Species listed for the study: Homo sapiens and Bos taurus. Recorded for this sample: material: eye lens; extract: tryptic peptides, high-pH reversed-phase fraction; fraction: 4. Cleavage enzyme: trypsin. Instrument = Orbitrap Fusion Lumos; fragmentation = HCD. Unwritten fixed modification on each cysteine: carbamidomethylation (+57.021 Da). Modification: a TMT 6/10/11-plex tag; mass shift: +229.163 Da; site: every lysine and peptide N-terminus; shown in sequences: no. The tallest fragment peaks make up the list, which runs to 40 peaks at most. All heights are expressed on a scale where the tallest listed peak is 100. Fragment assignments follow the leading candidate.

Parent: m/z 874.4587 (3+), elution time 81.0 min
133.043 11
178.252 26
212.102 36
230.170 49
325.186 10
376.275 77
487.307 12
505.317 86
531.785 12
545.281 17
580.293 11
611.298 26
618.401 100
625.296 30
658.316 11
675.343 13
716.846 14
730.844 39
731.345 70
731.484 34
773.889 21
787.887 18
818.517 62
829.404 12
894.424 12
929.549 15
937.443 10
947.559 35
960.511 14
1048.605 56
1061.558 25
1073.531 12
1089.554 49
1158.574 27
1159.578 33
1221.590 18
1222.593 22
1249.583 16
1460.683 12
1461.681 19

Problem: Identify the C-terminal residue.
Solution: K = lysine.

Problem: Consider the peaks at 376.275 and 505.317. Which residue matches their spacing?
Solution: Delta = 129.042; match: glutamate (E) (residue mass 129.043).

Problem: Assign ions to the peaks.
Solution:
- y3, 618.401
- y2, 505.317
- y1, 376.275
- y5, 818.517
- y7, 1048.605
- cleaved tag, 230.170
- b7, 1089.554
- b10^2, 730.844
- int. PN, 212.102
- y6, 947.559
- y4, 731.484
- b8^2, 625.296
- a7, 1061.558
- a8 M+1, 1222.593
- b10 M+1, 1461.681
- a8, 1221.590
- b7^2, 545.281
- b8, 1249.583
- y6-H2O, 929.549
- b6, 960.511
- b3, 675.343
- b10, 1460.683
- y2-H2O, 487.307
- b3-NH3, 658.316
- immonium C(cam), 133.043
- int. PNL, 325.186

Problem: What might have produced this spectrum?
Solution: RCELTAECPNLTESLLEK (0.99)

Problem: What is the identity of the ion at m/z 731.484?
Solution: That's y4 at m/z 731.484, in other words the last 4 residues (LLEK), charge 1+.

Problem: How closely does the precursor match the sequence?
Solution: Using the theoretical m/z of 874.4608, one obtains an error of -2.4 ppm.

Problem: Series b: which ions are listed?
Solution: b3, b6, b7, b8 and b10.